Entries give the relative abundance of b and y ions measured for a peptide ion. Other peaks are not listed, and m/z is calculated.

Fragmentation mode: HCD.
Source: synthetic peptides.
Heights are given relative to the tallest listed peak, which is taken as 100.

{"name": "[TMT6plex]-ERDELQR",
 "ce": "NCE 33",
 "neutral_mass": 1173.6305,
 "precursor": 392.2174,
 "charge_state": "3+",
 "mz": [175.12,258.16,303.18,315.67,359.21,380.20,408.72,416.26,436.74,500.77,545.30,660.33],
 "abundance": [96,20,57,66,22,100,26,47,46,60,36,19],
 "ann": ["y1","b2++","y2","b3++","b1","b4++","y6++","y3","b5++","b6++","y4","y5"]}

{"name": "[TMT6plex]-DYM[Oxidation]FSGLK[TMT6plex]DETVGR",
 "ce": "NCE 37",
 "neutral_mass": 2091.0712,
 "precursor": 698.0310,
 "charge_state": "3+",
 "mz": [175.12,232.14,331.21,345.20,432.26,508.26,517.30,561.30,573.84,602.35,645.86,655.30,708.88,719.40,766.40,830.92,874.45,881.44,946.42,959.49,1033.58,1203.69,1290.72],
 "abundance": [54,15,19,85,31,31,12,100,8,31,15,12,4,31,15,8,8,12,4,12,8,4,8],
 "ann": ["y1","y2","y3","b1","y4","b2","y7++","y5","y8++","y9++","y10++","b3","b8++","y11++","b9++","b10++","y13++","b11++","b6","b13++","y7","y9","y10"]}

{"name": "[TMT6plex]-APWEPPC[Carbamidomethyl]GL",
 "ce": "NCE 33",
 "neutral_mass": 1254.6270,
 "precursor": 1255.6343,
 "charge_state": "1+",
 "mz": [301.21,349.15,398.26,446.21,543.26,584.34,713.38,810.43,955.43,1124.54],
 "abundance": [29,4,5,17,100,15,66,7,7,1],
 "ann": ["b1","y3","b2","y4","y5","b3","b4","b5","y8","b8"]}

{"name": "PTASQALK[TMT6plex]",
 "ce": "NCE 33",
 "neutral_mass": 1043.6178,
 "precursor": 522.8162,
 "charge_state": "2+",
 "mz": [199.11,270.14,357.18,376.28,485.24,489.36,556.27,560.40,688.46,775.49,846.52,947.57],
 "abundance": [39,25,28,97,29,81,18,100,40,81,56,26],
 "ann": ["b2","b3","b4","y1","b5","y2","b6","y3","y4","y5","y6","y7"]}

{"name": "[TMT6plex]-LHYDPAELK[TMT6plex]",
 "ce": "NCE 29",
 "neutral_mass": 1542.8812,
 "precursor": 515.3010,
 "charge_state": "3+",
 "mz": [240.66,322.19,343.25,376.28,379.71,393.75,428.23,451.26,463.75,480.31,489.36,528.27,584.81,618.40,643.38,689.44,758.40,786.49,901.52,926.49,1055.54],
 "abundance": [4,3,4,27,100,40,19,2,18,16,29,18,2,30,5,12,41,22,2,1,1],
 "ann": ["b2++","b3++","b1","y1","b4++","y5++","b5++","y6++","b6++","b2","y2","b7++","b8++","y3","b3","y4","b4","y5","y6","b6","b7"]}

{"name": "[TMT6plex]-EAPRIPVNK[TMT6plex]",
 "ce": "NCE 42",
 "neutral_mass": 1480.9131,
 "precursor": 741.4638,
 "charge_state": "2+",
 "mz": [342.21,359.21,376.28,430.25,490.32,526.84,562.36,589.39,683.40,686.44,796.49,799.52,992.61,1052.68,1106.65,1123.71],
 "abundance": [5,66,42,57,28,19,53,8,35,100,8,17,6,12,14,14],
 "ann": ["b4++","b1","y1","b2","y2","y7++","y8++","y3","b4","y4","b5","y5","b7","y7","b8","y8"]}